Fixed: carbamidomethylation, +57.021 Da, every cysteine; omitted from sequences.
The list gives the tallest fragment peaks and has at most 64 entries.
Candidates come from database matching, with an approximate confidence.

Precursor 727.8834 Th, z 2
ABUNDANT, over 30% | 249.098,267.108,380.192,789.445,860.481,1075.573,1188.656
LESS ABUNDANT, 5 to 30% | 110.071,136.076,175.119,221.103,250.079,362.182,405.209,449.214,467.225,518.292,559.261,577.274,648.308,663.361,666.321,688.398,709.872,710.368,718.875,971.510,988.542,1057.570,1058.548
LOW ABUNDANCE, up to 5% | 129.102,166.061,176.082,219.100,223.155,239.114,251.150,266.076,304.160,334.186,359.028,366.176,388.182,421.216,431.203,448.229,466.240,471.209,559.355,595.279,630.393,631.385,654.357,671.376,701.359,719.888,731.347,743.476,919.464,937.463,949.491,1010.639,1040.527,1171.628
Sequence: EHLSQATGILTER (99%)
Chemical formula: C61H103N19O22
Calculated monoisotopic mass: 1453.7525 Da
Share of listed intensity explained: 83%
Bonds covered: 11 of 12
Organism: Homo sapiens
Stretches of unproven order: G8-I9
Assignments: H immonium at 110.071, y_1 at 175.119, internal-HL-CO at 223.155, a_2 at 239.114, b_2-H2O at 249.098, internal-HL at 251.150, b_2 at 267.108, y_2 at 304.160, b_3-H2O at 362.182, b_3 at 380.192, y_3-NH3 at 388.182, y_3 at 405.209, b_4-H2O at 449.214, internal-HLSQ at 466.240, b_4 at 467.225, y_4 at 518.292, b_5-H2O at 577.274, b_5 at 595.279, b_6-H2O at 648.308, y_12-H2O++ at 654.357, y_12++ at 663.361, b_6 at 666.321, y_6-NH3 at 671.376, y_6 at 688.398, parent-H2O++ at 718.875, y_7 at 789.445, y_8 at 860.481, b_9-H2O at 919.464, b_9 at 937.463, y_9-NH3 at 971.510, y_9 at 988.542, y_10-H2O at 1057.570, y_10-NH3 at 1058.548, y_10 at 1075.573, y_11-NH3 at 1171.628, y_11 at 1188.656

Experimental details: Taxonomy: Homo sapiens. Proteolytic enzyme: trypsin. Fragmentation method: HCD.